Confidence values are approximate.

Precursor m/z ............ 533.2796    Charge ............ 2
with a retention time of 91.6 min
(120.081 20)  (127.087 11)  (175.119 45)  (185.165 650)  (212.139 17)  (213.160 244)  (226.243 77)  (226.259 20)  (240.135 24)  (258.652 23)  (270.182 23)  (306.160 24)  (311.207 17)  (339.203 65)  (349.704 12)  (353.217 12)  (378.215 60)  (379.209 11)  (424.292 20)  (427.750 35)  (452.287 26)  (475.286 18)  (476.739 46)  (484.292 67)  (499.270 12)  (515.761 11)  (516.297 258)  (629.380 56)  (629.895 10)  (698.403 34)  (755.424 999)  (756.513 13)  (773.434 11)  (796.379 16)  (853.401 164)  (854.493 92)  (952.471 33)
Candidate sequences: {"LVGS[Phospho]LPIMR": "very high, 99%"}
Share of listed intensity explained: 91%; Bonds covered: 7 of 8; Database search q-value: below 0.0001; Neutral mass: 1064.545 Da
Peak identities: y1 +R at 175.119; y2 +M at 306.160; y4 +PI at 516.297; y4²⁺ at 258.652; y5 +L at 629.380; y6 +S[Phospho] at 796.379; y7 +G at 853.401; y8 +V at 952.471; y8²⁺ at 476.739; b2 +LV at 213.160; b3 +G at 270.182; y4-NH3 at 499.270; y6-H3PO4 at 698.403; y6-H3PO4²⁺ at 349.704; y7-H3PO4 at 755.424; y7-H3PO4²⁺ at 378.215; y8-H3PO4 at 854.493; y8-H3PO4²⁺ at 427.750; b4-H3PO4 at 339.203; b5-H3PO4 at 452.287; a2 at 185.165; prec-H3PO4²⁺ at 484.292

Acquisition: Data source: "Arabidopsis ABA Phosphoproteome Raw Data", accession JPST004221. This one is from Arabidopsis thaliana. Sample details: strain: Col-0; genotype: wild type; material: shoot; treatment: abscisic acid (ABA); dose: 50 µM; time: 90 min; extract: phosphopeptide enrichment (HAMMOC). Digestion was done with trypsin. Acquisition details: instrument Q Exactive, fragmentation HCD.